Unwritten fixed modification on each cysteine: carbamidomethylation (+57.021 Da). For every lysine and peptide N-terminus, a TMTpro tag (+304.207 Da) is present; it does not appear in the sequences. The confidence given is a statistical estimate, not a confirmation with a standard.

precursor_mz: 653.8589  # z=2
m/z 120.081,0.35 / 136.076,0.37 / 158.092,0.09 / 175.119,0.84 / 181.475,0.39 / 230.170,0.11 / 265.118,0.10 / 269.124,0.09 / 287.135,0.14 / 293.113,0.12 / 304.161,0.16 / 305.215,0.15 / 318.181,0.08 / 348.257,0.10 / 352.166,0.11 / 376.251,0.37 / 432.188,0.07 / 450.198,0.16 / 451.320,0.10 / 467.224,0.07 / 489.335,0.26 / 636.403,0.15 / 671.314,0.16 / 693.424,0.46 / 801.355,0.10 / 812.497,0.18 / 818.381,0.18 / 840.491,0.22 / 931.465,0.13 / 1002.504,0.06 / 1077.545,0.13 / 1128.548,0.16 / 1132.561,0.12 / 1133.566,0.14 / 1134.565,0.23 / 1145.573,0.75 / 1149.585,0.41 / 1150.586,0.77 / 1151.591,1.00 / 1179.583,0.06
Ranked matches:
* AIFGFYER	high, 99%
Modified residues: only the fixed ones
Monoisotopic mass: 1305.7042 Da
Mass error: -0.7 ppm
Intensity explained: 52%
Observed mass: 1305.703 Da
Peptide ends: one end was not made by the enzyme
Residues the ladder does not order: none
Annotated peaks: 175.119 is y1+ +R, 304.161 is y2+ +E, 467.224 is y3+ +Y, 671.314 is y5+ +GF, 818.381 is y6+ +F, 931.465 is y7+ +I, 376.251 is b1+ +A, 489.335 is b2+ +I, 636.403 is b3+ +F, 693.424 is b4+ +G, 840.491 is b5+ +F, 158.092 is y1-NH3+, 287.135 is y2-NH3+, 450.198 is y3-NH3+, 801.355 is y6-NH3+, 348.257 is a1+, 812.497 is a5+, 265.118 is int YE-CO, 293.113 is int YE, 318.181 is int IFG, 352.166 is int FGF, 120.081 is Imm-F, 136.076 is Imm-Y, 305.215 is cleaved tag

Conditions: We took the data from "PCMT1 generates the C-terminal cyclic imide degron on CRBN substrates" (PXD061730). The study covers Homo sapiens and Mus musculus. Conditions of this sample: run type: fraction series; material: hippocampus; tmt channels: wild type and Crbn knockout mice (4 each); fraction: 4. Proteolytic enzyme: trypsin. Which instrument and fragmentation? Orbitrap Eclipse and HCD.